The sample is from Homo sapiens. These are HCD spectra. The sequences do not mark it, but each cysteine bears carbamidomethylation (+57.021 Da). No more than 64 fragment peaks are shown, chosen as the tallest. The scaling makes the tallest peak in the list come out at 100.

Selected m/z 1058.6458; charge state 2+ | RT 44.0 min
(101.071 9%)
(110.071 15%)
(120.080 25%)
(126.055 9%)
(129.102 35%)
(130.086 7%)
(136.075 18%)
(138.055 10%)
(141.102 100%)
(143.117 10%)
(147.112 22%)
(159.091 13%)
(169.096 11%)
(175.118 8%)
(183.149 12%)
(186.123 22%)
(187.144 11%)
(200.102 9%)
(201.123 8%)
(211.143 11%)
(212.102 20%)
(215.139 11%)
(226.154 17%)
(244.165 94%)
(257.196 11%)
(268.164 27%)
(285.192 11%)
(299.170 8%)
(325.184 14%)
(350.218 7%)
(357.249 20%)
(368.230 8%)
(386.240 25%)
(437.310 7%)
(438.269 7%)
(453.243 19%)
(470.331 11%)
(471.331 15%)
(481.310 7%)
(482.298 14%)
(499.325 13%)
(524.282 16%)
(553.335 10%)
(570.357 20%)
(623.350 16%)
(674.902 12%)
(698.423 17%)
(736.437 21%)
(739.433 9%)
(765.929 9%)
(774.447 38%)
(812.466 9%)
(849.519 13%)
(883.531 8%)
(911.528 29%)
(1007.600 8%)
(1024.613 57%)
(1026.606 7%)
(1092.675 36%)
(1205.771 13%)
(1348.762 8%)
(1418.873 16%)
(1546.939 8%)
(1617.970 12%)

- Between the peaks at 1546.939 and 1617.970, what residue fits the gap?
  Delta = 71.031; match: alanine (A) (residue mass 71.037).

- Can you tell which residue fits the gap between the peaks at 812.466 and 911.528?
  The distance between the peaks is 99.062, which fits the residue mass of valine (V), 99.068.

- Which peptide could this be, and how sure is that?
  GKVTIAQGGVLPNIQAVLLPK
ID confidence: near certain

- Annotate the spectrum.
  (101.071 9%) imm Q
(110.071 15%) unknown
(120.080 25%) unknown
(126.055 9%) unknown
(129.102 35%) y1-H2O
(130.086 7%) y1-NH3
(136.075 18%) unknown
(138.055 10%) unknown
(141.102 100%) unknown
(143.117 10%) unknown
(147.112 22%) y1
(159.091 13%) unknown
(169.096 11%) b2-NH3
(175.118 8%) unknown
(183.149 12%) internal-LP-CO
(186.123 22%) b2
(187.144 11%) internal-TI-CO
(200.102 9%) internal-AQ
(201.123 8%) internal-VT
(211.143 11%) internal-LP
(212.102 20%) internal-PN
(215.139 11%) internal-TI
(226.154 17%) y2-H2O
(244.165 94%) y2
(257.196 11%) a3
(268.164 27%) b3-NH3
(285.192 11%) b3
(299.170 8%) internal-QAV
(325.184 14%) internal-LPN
(350.218 7%) unknown
(357.249 20%) y3
(368.230 8%) b4-H2O
(386.240 25%) b4
(437.310 7%) unknown
(438.269 7%) internal-LPNI
(453.243 19%) internal-PNIQ
(470.331 11%) y4
(471.331 15%) a5
(481.310 7%) b5-H2O
(482.298 14%) b5-NH3
(499.325 13%) b5
(524.282 16%) internal-PNIQA
(553.335 10%) b6-NH3
(570.357 20%) b6
(623.350 16%) internal-PNIQAV
(674.902 12%) b14²⁺
(698.423 17%) b7
(736.437 21%) unknown
(739.433 9%) unknown
(765.929 9%) b16-NH3²⁺
(774.447 38%) b16²⁺
(812.466 9%) b9
(849.519 13%) unknown
(883.531 8%) a10
(911.528 29%) b10
(1007.600 8%) b11-NH3
(1024.613 57%) b11
(1026.606 7%) unknown
(1092.675 36%) y10
(1205.771 13%) y11
(1348.762 8%) unknown
(1418.873 16%) y14
(1546.939 8%) y15
(1617.970 12%) y16